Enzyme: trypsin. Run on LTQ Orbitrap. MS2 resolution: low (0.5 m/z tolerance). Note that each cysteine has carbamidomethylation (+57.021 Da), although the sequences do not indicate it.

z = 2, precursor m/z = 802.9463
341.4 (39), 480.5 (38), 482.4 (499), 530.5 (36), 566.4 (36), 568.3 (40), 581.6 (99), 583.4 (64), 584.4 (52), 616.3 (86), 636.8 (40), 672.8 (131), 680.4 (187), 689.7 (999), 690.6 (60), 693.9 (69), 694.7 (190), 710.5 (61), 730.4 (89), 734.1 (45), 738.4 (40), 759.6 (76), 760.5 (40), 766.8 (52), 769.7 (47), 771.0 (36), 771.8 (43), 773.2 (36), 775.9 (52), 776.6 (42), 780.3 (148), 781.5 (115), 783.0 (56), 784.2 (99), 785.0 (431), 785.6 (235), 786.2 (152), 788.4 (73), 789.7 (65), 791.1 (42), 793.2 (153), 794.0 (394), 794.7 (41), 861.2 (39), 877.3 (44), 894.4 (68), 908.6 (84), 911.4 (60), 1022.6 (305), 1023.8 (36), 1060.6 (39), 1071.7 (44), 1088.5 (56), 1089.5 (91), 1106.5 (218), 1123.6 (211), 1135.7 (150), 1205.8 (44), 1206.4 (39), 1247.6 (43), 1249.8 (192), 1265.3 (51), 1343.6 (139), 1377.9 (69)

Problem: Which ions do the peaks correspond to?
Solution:
482.4: y4
694.7: y6 +LV
908.6: y8 +DV
1022.6: y9 +N
1135.7: y10 +L
1249.8: y11 +N
1377.9: y12 +Q
689.7: y12^2
583.4: b5
911.4: b8 +NDV
1123.6: b10 +LV
776.6: y7-NH3
566.4: b5-NH3
680.4: b6-NH3
894.4: b8-NH3
1106.5: b10-NH3
794.0: precursor-H2O^2
1023.8: y9 iso1

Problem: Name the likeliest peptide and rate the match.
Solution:
1) LNQNLNDVLVSLEK[Label:13C(6)] (90%)

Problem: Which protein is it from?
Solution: Myc box-dependent-interacting protein 1 (Bin1, O08539), residues 259 to 272.

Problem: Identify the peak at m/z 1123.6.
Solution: m/z 1123.6 is assigned as b10, that is, the first 10 residues (LNQNLNDVLV), charge 1+.